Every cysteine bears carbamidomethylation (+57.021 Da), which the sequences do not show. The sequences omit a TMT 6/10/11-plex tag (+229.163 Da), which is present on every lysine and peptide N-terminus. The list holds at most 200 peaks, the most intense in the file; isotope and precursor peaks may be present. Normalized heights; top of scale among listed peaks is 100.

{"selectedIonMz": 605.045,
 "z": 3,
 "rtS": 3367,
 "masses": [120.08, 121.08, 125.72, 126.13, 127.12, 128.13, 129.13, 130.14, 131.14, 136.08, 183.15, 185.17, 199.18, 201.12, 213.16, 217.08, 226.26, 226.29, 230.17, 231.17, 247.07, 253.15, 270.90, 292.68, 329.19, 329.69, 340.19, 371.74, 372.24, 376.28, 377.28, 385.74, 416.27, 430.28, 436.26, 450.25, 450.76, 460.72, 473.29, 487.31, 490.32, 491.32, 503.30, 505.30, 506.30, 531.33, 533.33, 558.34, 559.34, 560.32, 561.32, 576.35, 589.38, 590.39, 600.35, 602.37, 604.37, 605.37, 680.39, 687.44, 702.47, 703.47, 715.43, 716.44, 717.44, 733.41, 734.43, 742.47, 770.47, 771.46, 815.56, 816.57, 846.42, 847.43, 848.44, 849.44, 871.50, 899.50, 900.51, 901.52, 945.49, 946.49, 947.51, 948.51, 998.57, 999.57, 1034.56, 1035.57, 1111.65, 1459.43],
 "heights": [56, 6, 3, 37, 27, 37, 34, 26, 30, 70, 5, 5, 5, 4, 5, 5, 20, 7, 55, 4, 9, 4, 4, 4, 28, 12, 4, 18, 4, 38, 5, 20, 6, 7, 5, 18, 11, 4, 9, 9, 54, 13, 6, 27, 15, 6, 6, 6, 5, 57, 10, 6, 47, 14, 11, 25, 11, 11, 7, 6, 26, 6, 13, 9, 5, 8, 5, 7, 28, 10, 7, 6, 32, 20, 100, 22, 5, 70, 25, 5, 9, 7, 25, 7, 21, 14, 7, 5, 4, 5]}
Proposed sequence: SVSGPIEVLLVNK
Confidence: 0.99
Share of listed intensity explained: 48%
From protein: Transcription factor E2F4 (E2F4, Q16254)
Location: 185-197
Protein's organism: Homo sapiens
Neutral mass: 1812.113 Da
Order not shown by the fragments: S1-V2, P5-I6
Peak assignments:
- 126.13: tag reporter
- 127.12: tag reporter
- 128.13: tag reporter
- 129.13: tag reporter
- 130.14: tag reporter
- 131.14: tag reporter
- 230.17: cleaved tag
- 231.17: cleaved tag isotope
- 340.19: internal PIE
- 376.28: y1
- 416.27: b2
- 473.29: y2-17
- 490.32: y2
- 491.32: y2 isotope
- 503.30: b3
- 560.32: b4
- 561.32: b4 isotope
- 589.38: y3
- 590.39: y3 isotope
- 702.47: y4
- 703.47: y4 isotope
- 742.47: a6
- 770.47: b6
- 815.56: y5
- 816.57: y5 isotope
- 871.50: a7
- 899.50: b7
- 900.51: b7 isotope
- 901.52: b7 2nd isotope
- 998.57: b8
- 999.57: b8 isotope
- 1111.65: b9

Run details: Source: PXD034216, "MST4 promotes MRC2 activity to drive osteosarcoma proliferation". The sample comes from Homo sapiens. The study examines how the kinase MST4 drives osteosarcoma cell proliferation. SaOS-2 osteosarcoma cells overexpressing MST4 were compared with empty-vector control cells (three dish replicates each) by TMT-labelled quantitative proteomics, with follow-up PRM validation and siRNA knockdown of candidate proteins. Conditions of this sample: strain: SaOS-2; material: osteosarcoma cells; tmt mix: MST4 overexpression and empty vector control, three replicates each. The enzyme used for digestion was trypsin. Fragment spectra were generated by HCD and measured on Orbitrap Fusion.